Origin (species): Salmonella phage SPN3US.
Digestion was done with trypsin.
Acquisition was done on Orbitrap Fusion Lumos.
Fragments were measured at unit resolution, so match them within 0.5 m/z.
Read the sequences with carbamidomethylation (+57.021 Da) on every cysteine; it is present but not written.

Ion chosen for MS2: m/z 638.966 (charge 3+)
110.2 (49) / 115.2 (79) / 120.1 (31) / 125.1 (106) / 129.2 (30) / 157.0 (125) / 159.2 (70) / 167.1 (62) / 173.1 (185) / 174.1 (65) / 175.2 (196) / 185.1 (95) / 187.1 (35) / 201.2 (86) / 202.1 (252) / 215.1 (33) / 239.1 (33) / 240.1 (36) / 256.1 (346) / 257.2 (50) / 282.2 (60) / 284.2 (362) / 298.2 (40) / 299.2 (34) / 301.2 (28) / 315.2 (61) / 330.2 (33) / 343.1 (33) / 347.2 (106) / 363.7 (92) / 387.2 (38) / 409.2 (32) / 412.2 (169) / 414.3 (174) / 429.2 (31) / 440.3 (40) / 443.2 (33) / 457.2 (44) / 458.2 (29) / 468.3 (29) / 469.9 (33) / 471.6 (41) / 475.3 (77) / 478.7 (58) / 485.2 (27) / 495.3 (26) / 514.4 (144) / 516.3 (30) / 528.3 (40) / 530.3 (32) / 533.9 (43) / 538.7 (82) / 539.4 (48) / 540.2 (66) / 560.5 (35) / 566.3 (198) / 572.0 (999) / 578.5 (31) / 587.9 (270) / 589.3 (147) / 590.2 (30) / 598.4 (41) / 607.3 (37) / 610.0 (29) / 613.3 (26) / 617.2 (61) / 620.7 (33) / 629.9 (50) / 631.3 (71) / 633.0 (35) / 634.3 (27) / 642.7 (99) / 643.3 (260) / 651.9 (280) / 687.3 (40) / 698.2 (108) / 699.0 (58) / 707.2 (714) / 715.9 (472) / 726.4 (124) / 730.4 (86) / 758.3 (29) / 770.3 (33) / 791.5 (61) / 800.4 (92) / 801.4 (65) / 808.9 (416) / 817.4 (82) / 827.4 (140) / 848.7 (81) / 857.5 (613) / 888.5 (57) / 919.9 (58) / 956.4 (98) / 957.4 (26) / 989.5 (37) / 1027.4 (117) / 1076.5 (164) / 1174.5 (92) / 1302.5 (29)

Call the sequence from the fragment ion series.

Given a precursor m/z of 638.966 and a charge of 3+, the neutral mass equals 1913.876 Da.

y series, C-terminal residue first, counted from water plus a proton (19.018):
y1 175.2: +156.2 = R
y3 347.2: +172.0 = possibly A + T, or D + G (order not shown)
y4 475.3: +128.1 = K/Q
y5 589.3: +114.0 = N
y6 726.4: +137.1 = H
y7 827.4: +101.0 = T
y8 956.4: +129.0 = E
y9 1027.4: +71.0 = A
y10 1174.5: +147.1 = F
The gap from the last y ion to the whole peptide (MH+) is 740.4, which corresponds to an open gap

b series from the N-terminal end, starting value H+ (1.007):
b2 202.1: +201.1 = possibly N + S (order not shown)
b4 485.2: +283.1 = possibly P + W (order not shown)
b5 613.3: +128.1 = K/Q
b7 888.5: +275.2 = possibly C(+57.02) + D, or F + K/Q, or K/Q + M(+15.99) (order not shown)

Between the cleavages of b 613.3 and y 1174.5, by the precursor mass: 128.1 = K/Q

Reading, N- to C-terminus: [gap 201.1][gap 283.1](K/Q)(K/Q)FAETHN(K/Q)[gap 172.0]R (unresolved stretches are given as masses).

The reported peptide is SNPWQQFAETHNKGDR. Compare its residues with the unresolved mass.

201.1 = SN (calculated 201.075)
283.1 = PW (calculated 283.132)
172.0 = GD (calculated 172.048)
Its calculated mass is 1913.877 Da, and the precursor gives 1913.876.

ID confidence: very strong, 99%
Peaks accounted for: immonium H = 110.2; immonium F = 120.1; immonium W = 159.2; y1 = 175.2; b2-NH3 = 185.1; b2 = 202.1; y3-NH3 = 330.2; y3 = 347.2; y6²⁺ = 363.7; y7²⁺ = 414.3; y4 = 475.3; b4 = 485.2; y9²⁺ = 514.4; y14³⁺ = 572.0; y10²⁺ = 587.9; y5 = 589.3; y5+i = 590.2; b5 = 613.3; y11²⁺ = 651.9; y12²⁺ = 715.9; y6 = 726.4; y13-NH3²⁺ or y13-H2O²⁺ = 800.4; y13²⁺ = 808.9; y7 = 827.4; y14²⁺ = 857.5; b7 = 888.5; y8 = 956.4; y8+i = 957.4; y9 = 1027.4; y10 = 1174.5